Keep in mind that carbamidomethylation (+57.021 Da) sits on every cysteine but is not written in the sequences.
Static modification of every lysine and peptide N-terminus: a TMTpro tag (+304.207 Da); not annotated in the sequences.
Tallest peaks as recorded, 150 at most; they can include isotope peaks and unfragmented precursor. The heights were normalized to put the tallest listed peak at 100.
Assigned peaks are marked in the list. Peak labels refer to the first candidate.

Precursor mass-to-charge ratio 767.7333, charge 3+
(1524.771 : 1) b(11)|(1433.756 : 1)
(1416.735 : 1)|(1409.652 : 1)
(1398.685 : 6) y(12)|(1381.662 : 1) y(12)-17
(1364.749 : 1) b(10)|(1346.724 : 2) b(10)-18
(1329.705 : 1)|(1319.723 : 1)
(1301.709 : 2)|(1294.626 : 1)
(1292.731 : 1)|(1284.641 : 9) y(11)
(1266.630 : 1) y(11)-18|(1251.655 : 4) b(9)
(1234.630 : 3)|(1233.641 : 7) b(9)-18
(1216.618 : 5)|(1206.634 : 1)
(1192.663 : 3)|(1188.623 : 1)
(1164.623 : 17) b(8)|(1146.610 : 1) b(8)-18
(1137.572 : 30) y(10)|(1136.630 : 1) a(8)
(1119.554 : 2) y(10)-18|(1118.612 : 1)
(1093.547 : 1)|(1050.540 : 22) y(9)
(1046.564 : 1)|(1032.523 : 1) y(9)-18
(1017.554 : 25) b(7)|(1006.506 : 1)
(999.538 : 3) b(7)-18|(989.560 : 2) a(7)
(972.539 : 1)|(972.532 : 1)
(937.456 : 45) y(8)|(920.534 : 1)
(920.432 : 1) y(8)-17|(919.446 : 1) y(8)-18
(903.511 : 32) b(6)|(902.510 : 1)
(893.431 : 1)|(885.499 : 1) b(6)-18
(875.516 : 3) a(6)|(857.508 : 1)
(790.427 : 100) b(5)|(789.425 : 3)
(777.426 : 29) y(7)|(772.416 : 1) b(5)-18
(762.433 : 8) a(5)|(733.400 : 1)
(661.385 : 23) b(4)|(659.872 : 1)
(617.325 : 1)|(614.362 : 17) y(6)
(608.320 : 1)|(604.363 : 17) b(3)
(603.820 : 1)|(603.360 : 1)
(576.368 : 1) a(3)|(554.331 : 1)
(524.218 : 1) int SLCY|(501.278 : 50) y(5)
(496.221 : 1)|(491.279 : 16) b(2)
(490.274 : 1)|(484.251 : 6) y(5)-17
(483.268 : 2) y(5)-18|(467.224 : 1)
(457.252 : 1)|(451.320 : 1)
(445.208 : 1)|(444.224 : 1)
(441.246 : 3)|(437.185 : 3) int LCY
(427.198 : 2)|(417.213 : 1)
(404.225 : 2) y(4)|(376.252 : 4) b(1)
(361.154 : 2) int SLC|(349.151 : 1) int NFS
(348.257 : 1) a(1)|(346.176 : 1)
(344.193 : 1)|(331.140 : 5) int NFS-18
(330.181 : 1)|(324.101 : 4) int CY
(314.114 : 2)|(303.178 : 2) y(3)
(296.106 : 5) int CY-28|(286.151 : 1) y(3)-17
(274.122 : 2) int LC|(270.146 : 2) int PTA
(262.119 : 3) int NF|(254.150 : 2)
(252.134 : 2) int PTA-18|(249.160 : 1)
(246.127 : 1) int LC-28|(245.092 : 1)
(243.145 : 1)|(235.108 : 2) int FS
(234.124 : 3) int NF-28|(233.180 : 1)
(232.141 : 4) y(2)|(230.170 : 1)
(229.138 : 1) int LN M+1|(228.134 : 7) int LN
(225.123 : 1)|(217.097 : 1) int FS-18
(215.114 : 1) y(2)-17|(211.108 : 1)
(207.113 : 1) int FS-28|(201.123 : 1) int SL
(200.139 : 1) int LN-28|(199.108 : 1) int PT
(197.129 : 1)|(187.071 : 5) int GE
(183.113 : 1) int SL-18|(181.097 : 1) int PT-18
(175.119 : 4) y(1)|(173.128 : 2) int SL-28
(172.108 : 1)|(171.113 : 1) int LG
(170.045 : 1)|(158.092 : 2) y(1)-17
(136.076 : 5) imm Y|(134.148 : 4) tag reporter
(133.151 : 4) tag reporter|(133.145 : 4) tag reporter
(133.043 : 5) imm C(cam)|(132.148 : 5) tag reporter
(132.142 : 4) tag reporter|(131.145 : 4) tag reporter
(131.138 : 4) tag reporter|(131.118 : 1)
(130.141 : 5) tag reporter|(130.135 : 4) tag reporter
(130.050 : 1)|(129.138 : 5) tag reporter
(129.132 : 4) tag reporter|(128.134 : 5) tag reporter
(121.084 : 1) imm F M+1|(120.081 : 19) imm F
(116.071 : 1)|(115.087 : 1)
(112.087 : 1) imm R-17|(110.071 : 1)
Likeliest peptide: ADLGELNFSLCYLPTAGR
Estimated probability: 0.99
PTMs: only the fixed ones | Molecular formula: C96[13C]7H162N24[15N]2O31S | Monoisotopic mass: 2300.1796 Da | Matched intensity: 91% | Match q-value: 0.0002 | Protein match: Synaptotagmin III, isoform CRA_a (Syt3, A6JAN7) | Protein positions: 428-445 | Taxon: Rattus norvegicus | Observed mass: 2300.178 Da

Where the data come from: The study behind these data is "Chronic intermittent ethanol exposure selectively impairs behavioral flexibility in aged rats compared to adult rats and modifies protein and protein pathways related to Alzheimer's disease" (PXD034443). The sample is from Rattus norvegicus. Recorded for this sample: material: hippocampus; time: aged (70 weeks old at start); tmt mix: ethanol gavage and water gavage rats; fraction: 7. Peptides were generated by digestion with trypsin. Recorded on Q Exactive HF.